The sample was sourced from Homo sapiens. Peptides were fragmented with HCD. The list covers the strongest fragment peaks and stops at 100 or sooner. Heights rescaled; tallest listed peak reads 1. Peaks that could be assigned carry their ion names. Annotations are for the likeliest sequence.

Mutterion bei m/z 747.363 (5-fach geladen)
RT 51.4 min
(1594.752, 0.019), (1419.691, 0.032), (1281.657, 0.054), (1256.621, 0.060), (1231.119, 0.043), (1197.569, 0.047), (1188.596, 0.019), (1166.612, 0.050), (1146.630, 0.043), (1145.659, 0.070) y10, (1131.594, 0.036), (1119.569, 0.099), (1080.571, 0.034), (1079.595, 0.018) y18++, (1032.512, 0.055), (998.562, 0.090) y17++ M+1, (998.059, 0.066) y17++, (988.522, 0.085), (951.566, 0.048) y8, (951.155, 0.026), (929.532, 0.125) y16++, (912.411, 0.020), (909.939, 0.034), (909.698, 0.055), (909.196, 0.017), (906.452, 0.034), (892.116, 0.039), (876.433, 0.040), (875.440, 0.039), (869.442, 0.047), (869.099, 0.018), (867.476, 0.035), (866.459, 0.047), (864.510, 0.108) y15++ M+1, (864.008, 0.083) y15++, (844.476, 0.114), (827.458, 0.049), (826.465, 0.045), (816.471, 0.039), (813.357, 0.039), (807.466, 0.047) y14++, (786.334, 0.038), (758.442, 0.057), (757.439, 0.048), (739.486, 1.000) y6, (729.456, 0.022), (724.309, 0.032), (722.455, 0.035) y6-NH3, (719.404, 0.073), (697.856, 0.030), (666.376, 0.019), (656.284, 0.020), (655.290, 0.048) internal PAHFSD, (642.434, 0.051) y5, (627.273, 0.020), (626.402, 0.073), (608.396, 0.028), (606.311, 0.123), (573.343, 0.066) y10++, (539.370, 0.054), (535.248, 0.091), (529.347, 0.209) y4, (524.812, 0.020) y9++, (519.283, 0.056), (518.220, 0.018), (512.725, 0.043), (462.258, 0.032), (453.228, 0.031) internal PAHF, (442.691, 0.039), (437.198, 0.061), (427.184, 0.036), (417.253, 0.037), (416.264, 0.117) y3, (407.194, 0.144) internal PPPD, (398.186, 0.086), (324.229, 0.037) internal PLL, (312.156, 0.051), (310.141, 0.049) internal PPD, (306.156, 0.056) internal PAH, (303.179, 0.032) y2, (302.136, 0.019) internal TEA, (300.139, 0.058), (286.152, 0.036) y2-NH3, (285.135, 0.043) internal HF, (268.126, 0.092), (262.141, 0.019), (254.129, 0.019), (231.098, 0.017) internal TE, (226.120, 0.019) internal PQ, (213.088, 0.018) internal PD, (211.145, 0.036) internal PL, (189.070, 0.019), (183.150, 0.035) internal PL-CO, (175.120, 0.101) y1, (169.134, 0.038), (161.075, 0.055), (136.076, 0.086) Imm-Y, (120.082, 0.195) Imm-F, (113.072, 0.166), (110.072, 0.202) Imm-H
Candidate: [Acetyl]-MPAHFSDSAQTEAC[Carbamidomethyl]YHMLSRPQPPPDPLLLQR
Conf.: strong, 90%
Modified residues: acetylation on the N-terminus and carbamidomethylation on C14 | Calculated monoisotopic mass: 3731.7647 Da | Protein: Fermitin family homolog 3 (FERMT3, Q86UX7) | Location: 181-212 | Observed mass: 3731.779 Da